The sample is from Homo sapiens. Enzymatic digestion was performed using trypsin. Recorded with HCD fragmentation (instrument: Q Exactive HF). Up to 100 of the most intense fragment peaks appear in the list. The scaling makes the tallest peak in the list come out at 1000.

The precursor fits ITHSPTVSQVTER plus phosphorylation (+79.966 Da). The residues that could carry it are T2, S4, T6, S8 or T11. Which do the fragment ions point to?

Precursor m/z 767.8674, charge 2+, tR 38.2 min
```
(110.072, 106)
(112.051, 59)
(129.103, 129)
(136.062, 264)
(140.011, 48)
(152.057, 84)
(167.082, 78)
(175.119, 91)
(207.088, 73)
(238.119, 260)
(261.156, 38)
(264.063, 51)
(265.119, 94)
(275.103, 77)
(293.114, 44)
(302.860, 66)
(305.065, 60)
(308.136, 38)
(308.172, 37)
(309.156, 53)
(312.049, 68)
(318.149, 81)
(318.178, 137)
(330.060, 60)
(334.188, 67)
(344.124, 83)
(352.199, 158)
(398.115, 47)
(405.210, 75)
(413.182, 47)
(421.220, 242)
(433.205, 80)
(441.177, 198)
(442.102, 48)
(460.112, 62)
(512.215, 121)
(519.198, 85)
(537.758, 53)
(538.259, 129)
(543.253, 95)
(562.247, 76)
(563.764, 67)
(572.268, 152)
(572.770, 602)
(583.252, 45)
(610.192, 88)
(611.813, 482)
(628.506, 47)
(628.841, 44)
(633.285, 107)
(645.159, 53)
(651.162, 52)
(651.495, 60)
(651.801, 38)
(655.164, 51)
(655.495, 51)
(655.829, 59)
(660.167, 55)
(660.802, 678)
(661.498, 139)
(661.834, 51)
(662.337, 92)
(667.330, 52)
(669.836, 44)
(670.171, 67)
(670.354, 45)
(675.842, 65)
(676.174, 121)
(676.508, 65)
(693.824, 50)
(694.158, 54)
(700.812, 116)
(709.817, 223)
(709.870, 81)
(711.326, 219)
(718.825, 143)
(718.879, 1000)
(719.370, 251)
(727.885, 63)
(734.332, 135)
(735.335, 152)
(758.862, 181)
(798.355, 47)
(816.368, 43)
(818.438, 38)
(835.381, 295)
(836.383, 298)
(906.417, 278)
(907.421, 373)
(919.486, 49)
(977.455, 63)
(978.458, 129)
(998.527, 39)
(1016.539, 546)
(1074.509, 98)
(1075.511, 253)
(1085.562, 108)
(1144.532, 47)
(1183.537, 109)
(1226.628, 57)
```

S4 carries the modification: ITHS[Phospho]PTVSQVTER. When tested against b3 at 352.199, y11(2+) at 660.802 and y10 at 1183.537, the placement at S4 holds and the placement at T2 does not. Localization to S4 is in line with b4 at 519.198, y8 at 919.486 and y9 at 1016.539; localization to T6 is not. Ion(s) b4 at 519.198, y6 at 719.370 and y9 at 1016.539: match for S4, no match for S8.

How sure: 0.99
What each peak is:
m/z 175.12: y1
m/z 405.21: y3
m/z 719.37: y6
m/z 818.44: y7
m/z 919.49: y8
m/z 1016.54: y9
m/z 1183.54: y10
m/z 660.80: y11(2+)
m/z 711.33: y12(2+)
m/z 352.20: b3
m/z 519.20: b4
m/z 816.37: b7
m/z 998.53: y9-H2O
m/z 1085.56: y10-H3PO4
m/z 611.81: y11-H3PO4(2+)
m/z 651.80: y11-H2O(2+)
m/z 662.34: y12-H3PO4(2+)
m/z 334.19: b3-H2O
m/z 421.22: b4-H3PO4
m/z 798.36: b7-H2O
m/z 718.88: precursor-H3PO4(2+)
m/z 758.86: precursor-H2O(2+)
m/z 110.07: H immonium